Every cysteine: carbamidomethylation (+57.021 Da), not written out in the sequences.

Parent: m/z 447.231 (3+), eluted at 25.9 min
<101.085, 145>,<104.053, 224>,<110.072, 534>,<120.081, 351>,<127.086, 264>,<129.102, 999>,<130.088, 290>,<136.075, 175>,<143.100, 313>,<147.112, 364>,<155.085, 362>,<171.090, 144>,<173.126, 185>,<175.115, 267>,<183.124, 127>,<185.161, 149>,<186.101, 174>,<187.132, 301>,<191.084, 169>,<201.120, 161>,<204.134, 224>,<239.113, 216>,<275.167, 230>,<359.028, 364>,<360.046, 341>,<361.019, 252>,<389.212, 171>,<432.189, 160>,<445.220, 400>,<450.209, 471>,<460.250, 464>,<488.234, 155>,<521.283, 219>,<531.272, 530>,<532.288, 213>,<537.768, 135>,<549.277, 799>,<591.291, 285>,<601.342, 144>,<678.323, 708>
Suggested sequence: HTGPGVLSMANAGK - firm
Modifications: none; Formula: C56H94N18O18S; Monoisotopic mass: 1338.6714 Da; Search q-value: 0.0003; Observed mass: 1338.671 Da; Order taken from the database: H1-T2, G3-G5, N11-A12
Matched peaks:
<101.085, 145> <?>,<104.053, 224> <imm(M)>,<110.072, 534> <imm(H)>,<120.081, 351> <?>,<127.086, 264> <?>,<129.102, 999> <y1-18>,<130.088, 290> <y1-17>,<136.075, 175> <?>,<143.100, 313> <?>,<147.112, 364> <y1>,<155.085, 362> <?>,<171.090, 144> <?>,<173.126, 185> <?>,<175.115, 267> <?>,<183.124, 127> <?>,<185.161, 149> <?>,<186.101, 174> <?>,<187.132, 301> <?>,<191.084, 169> <?>,<201.120, 161> <?>,<204.134, 224> <y2>,<239.113, 216> <b2>,<275.167, 230> <?>,<359.028, 364> <?>,<360.046, 341> <?>,<361.019, 252> <?>,<389.212, 171> <y4>,<432.189, 160> <?>,<445.220, 400> <?>,<450.209, 471> <b5>,<460.250, 464> <y5>,<488.234, 155> <?>,<521.283, 219> <a6>,<531.272, 530> <b6-18>,<532.288, 213> <?>,<537.768, 135> <?>,<549.277, 799> <b6>,<591.291, 285> <y6>,<601.342, 144> <?>,<678.323, 708> <y7>

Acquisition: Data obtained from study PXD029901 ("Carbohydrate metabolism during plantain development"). Organism(s): Musa AAB Group. Sample details: material: fruit pulp; extract: phenol extraction, ammonium acetate precipitation, tryptic digest. Proteolytic enzyme: trypsin. Tandem mass spectra were obtained on Q Exactive.